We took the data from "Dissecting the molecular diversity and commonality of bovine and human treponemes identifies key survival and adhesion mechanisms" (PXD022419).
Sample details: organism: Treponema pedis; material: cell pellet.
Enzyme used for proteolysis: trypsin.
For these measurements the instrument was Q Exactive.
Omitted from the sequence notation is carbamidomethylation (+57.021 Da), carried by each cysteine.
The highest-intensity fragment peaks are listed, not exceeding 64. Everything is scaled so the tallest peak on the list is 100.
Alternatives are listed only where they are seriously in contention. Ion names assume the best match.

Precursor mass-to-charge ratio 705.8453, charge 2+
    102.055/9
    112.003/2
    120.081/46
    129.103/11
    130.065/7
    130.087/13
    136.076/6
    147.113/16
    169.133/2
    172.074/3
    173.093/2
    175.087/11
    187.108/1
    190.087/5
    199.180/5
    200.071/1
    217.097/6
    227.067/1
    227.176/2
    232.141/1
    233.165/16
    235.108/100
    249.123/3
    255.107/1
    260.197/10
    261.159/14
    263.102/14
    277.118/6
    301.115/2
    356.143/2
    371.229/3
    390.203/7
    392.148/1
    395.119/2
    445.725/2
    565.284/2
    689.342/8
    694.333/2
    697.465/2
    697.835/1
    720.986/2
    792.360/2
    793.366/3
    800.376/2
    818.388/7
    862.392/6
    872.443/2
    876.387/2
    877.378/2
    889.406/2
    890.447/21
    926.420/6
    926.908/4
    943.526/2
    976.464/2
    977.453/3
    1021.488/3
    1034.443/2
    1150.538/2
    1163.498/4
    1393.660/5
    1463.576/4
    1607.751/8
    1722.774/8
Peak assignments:
120.081,F immonium
890.447,y8
147.113,y1
233.165,a2
261.159,b2
130.087,y1-NH3
129.103,y1-H2O
102.055,E immonium
390.203,b3
1021.488,y9
1150.538,y10
445.725,y8^2
565.284,y5
872.443,y8-H2O
Possible sequences:
#1 IFEMPVESETTK [high]
Modified residues: none | Monoisotopic mass: 1409.6748 Da | Precursor error: +0.9 ppm | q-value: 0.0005 | Source protein: Alpha-2-macroglobulin domain-containing protein (TPE_2584, S6A540) | Position in protein: 1674-1685